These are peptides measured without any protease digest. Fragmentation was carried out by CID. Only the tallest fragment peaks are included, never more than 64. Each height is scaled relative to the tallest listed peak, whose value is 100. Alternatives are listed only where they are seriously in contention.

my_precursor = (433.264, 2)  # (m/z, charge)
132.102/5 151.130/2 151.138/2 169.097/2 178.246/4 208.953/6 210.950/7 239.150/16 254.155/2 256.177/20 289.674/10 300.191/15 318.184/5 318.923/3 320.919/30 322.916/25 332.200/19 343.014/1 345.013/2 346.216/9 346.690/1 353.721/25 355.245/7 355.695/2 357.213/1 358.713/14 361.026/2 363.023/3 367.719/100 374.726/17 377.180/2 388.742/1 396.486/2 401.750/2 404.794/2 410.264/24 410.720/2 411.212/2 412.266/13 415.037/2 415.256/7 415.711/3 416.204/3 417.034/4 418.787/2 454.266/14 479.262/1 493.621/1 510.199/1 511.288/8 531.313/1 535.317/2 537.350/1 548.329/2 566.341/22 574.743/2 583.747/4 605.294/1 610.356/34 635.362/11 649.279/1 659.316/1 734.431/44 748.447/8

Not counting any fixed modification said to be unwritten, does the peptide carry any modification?
No reportable modification.

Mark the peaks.
y1+ at 132.10, PA internal at 169.10, b2-NH3+ at 239.15, b2+ at 256.18, y3+ at 300.19, b7++ at 332.20, b3+ at 355.25, y4+ at 357.21, b8-H2O++ at 358.71, b8++ at 367.72, b4+ at 412.27, y5+ at 454.27, y6+ at 511.29, b6-H2O+ at 548.33, b6+ at 566.34, y7+ at 610.36, b8+ at 734.43

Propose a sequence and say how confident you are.
- VRVGPGPAL, 99%

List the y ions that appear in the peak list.
y1, y3, y4, y5, y6 and y7.